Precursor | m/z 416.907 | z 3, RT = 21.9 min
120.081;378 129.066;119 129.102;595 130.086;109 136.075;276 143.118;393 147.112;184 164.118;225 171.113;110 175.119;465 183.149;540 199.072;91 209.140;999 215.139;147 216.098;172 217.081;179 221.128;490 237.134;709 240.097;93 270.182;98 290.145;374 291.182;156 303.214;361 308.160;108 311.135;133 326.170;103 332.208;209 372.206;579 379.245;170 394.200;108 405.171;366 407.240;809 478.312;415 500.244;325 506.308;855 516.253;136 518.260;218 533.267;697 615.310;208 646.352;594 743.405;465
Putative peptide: HVLGVPLDDRK
Est. probability: 99%
Modifications: none
Calculated mass: 1247.6986 Da
Share of listed intensity explained: 64%
Bonds covered: 7 of 10
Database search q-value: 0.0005
Protein: Solute carrier family 2, facilitated glucose transporter member 2 (Slc2a2, P14246)
Protein's organism: Mus musculus
Observed mass: 1247.699 Da
Assignments: y1-H2O 129.102, y1-NH3 130.086, int(LG-CO) 143.118, y1 147.112, int(LG) 171.113, a2 209.140, b2 237.134, int(VLG) 270.182, y2 303.214, int(PLD) 326.170, b3-H2O 332.208, y6++ 372.206, a4 379.245, b4 407.240, a5 478.312, int(LDDR) 500.244, b5 506.308, y4 533.267, y5 646.352, y6 743.405

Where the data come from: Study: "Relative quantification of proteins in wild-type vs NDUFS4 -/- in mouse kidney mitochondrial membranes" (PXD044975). The sample comes from Mus musculus. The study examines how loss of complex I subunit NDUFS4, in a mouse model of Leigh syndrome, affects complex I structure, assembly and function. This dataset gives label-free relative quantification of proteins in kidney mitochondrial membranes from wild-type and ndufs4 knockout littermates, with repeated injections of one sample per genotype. The peptides come from proteins digested with trypsin. Acquired on Q Exactive HF with HCD.